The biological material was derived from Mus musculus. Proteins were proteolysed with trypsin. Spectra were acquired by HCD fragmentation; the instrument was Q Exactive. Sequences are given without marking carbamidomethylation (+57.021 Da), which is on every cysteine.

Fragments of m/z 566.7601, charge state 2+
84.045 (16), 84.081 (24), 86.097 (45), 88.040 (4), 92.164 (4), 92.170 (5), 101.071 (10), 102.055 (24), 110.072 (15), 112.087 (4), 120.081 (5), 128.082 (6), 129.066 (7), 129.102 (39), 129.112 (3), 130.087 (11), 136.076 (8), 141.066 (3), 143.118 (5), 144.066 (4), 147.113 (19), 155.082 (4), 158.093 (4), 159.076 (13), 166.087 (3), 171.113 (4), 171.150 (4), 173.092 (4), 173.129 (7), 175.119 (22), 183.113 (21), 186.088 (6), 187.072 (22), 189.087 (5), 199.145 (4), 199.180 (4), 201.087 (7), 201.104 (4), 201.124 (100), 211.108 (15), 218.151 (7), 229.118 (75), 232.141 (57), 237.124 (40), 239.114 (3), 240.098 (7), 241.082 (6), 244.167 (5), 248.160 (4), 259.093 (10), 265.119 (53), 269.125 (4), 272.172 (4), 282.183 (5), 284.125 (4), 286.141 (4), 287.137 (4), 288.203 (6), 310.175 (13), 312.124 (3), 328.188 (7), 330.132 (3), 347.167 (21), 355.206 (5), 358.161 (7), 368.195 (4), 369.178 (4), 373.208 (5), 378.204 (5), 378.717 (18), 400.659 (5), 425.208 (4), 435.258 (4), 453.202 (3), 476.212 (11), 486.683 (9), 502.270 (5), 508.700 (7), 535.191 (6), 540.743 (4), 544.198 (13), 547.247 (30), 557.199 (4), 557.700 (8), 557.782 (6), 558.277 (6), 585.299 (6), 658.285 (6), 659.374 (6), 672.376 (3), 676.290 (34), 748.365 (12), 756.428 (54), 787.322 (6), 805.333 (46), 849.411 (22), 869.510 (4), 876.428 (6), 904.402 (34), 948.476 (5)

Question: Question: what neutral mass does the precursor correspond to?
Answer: M = (m/z − 1.00728) × 2 = 1131.506 Da.

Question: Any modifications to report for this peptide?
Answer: Modifications to report: none.

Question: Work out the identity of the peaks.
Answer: 201.12 -> a2; 229.12 -> b2; 805.33 -> y6; 904.40 -> y7; 102.06 -> immonium E; 175.12 -> y1; 84.05 -> immonium E-H2O; 211.11 -> b2-H2O; 310.18 -> b3-H2O; 136.08 -> immonium Y; 328.19 -> b3; 787.32 -> y6-H2O; 112.09 -> immonium R-NH3; 158.09 -> y1-NH3; 284.13 -> y4-H2O^2

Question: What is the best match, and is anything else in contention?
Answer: VEVYGCSYR, 95%

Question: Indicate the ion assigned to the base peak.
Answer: For m/z 201.124, the assignment is a2: the first 2 residues (VE), charge 1+, minus CO.

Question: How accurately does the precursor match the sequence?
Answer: With a calculated m/z of 566.7582, the error comes to +3.3 ppm.

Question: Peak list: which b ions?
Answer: b2 and b3.